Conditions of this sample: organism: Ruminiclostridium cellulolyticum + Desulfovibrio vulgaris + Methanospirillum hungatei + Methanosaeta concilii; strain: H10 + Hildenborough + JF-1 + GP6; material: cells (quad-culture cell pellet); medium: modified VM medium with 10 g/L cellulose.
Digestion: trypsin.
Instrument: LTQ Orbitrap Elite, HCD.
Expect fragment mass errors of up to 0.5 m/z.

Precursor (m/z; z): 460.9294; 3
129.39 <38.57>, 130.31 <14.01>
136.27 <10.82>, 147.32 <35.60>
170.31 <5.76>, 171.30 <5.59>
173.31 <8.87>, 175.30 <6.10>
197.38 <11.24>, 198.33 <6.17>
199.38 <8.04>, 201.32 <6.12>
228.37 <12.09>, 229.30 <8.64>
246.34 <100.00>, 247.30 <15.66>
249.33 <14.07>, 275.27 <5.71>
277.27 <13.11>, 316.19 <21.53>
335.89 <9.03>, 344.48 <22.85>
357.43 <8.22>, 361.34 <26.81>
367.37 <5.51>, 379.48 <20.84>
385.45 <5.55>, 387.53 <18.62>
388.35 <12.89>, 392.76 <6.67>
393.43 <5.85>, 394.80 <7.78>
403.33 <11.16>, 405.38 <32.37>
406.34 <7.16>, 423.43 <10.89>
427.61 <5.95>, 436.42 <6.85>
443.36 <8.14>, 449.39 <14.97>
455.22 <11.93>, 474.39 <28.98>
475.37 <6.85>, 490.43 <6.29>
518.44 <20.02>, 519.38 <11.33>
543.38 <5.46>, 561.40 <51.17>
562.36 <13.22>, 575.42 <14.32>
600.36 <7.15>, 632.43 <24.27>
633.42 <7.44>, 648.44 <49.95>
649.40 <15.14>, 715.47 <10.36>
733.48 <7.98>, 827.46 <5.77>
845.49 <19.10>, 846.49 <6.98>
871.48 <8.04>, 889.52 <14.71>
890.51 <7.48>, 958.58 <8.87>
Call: KYLLGGTSSIDVK
Estimated probability: 99%
Calculated mass: 1379.7660 Da
Mass error: +0.2 ppm
Intensity explained: 57%
Protein: Endoglucanase G (celCCG, P37700)
Taxon: Ruminiclostridium cellulolyticum
Residues whose order the peaks leave open: K1-L3
Fragment annotation: 147.32 = y1, 246.34 = y2, 361.34 = y3, 474.39 = y4, 561.40 = y5, 648.44 = y6, 405.38 = b3, 518.44 = b4, 575.42 = b5, 632.43 = b6, 733.48 = b7, 367.37 = b7 2+, 543.38 = y5-H2O, 394.80 = y8-H2O 2+, 845.49 = y9-H2O, 423.43 = y9-H2O 2+, 958.58 = y10-H2O, 275.27 = b2-NH3, 715.47 = b7-H2O, 490.43 = a4, 455.22 = p-H2O 3+, 136.27 = Y immonium, 406.34 = b3 13C, 475.37 = y4 13C, 562.36 = y5 13C, 633.42 = b6 13C, 649.40 = y6 13C